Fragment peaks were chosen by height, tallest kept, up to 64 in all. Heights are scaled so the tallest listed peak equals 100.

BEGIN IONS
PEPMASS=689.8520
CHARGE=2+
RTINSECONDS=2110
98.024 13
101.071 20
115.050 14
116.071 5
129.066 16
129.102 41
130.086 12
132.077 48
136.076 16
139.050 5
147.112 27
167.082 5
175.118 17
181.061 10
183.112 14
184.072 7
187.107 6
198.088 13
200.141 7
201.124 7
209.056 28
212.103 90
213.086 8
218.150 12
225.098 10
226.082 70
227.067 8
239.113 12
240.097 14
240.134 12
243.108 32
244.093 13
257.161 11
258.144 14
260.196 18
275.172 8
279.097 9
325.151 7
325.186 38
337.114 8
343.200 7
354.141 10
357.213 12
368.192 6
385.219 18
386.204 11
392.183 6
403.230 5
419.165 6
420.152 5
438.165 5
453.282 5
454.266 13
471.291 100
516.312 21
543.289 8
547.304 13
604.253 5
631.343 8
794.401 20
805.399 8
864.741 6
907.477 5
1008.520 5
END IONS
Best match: NQQTLYDLQQK
ID confidence: 0.99
Lower-ranked matches: none
Mods: none
Chemical formula: C59H95N17O21
Theoretical neutral mass: 1377.6888 Da
Mass error: +0.4 ppm
Matched intensity: 36%
Bond coverage: 9 of 10
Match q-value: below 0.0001
Measured neutral mass: 1377.689 Da
Residues whose order the peaks leave open: N1-Q2
Peak identities:
101.071  Imm-Q
129.102  y1-H2O
130.086  y1-NH3
136.076  Imm-Y
147.112  y1
225.098  b2-H2O
226.082  b2-NH3
243.108  b2
257.161  y2-H2O
258.144  y2-NH3
275.172  y2
354.141  b3-NH3
385.219  y3-H2O
386.204  y3-NH3
392.183  int. LYD
403.230  y3
516.312  y4
631.343  y5
794.401  y6
907.477  y7
1008.520  y8

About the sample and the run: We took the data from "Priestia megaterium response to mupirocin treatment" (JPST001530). Source organism: Priestia megaterium NBRC 15308 = ATCC 14581. Conditions of this sample: strain: NBRC 15308 (ATCC 14581). Proteolysis: trypsin. The instrument in this experiment was Q Exactive.